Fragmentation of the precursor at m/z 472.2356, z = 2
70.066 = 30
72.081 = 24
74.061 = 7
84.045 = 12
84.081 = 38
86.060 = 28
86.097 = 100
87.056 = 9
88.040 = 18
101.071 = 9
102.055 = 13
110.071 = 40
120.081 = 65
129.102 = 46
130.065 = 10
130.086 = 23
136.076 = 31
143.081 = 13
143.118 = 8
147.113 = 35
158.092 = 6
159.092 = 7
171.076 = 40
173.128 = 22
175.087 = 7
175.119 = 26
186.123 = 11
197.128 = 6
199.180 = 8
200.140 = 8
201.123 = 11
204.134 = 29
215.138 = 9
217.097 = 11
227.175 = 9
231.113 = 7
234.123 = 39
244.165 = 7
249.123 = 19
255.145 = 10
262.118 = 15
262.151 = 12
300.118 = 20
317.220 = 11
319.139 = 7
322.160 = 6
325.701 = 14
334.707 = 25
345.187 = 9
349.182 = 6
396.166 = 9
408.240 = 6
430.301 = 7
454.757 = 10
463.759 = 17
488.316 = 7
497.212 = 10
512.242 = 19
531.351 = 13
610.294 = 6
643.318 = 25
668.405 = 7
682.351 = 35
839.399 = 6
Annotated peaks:
ion	m/z
y1 +R	175.119
y2 +S	262.151
y3 +S	349.182
y4 +Y	512.242
y6 +GL	682.351
b2 +NF	262.118
b3 +G	319.139
y1-NH3	158.092
a1	87.056
a2	234.123
immonium L/I	86.097
immonium F	120.081
immonium Y	136.076
Best match: NFGLYSSR
How sure: 99%
Modifications: none
Theoretical neutral mass: 942.4559 Da
Mass error: +0.8 ppm
Matched intensity: 32%
Observed mass: 942.457 Da
Residues whose order the peaks leave open: N1-F2

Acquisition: The peptides result from digestion with trypsin. The measurements used Q Exactive HF-X as the mass spectrometer and HCD for fragmentation.